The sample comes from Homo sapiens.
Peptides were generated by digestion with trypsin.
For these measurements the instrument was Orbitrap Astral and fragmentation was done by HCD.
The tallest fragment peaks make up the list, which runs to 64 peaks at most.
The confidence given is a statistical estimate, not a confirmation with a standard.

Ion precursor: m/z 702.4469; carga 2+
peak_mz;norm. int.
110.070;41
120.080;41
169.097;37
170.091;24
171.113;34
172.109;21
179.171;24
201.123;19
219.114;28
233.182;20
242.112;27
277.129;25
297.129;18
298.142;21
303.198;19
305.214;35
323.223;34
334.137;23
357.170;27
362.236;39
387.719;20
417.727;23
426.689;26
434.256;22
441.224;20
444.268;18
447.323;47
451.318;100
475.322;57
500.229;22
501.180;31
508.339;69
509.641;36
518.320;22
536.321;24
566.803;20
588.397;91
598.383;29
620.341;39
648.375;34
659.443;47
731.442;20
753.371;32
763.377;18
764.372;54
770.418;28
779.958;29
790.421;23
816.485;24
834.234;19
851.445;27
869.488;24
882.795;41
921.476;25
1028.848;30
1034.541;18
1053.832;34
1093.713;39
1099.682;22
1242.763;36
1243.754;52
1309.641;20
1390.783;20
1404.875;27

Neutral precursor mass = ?
1402.879 Da, where the mass equals 2 times (m/z − 1.00728).

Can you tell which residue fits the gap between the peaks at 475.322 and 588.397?
They sit 113.075 apart, and that matches leucine or isoleucine (L/I) (residue mass 113.084).

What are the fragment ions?
Imm-F 120.08
cleaved tag 305.21
b1 362.24
a2 447.32
y1 451.32
b2 475.32
b3 588.40
y2 598.38
b4 659.44
y4 816.49

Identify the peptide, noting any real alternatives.
1) [TMTpro]-GLLAFFK[TMTpro] 98%

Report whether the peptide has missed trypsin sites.
Count: 0.

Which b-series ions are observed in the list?
b1, b2, b3 and b4.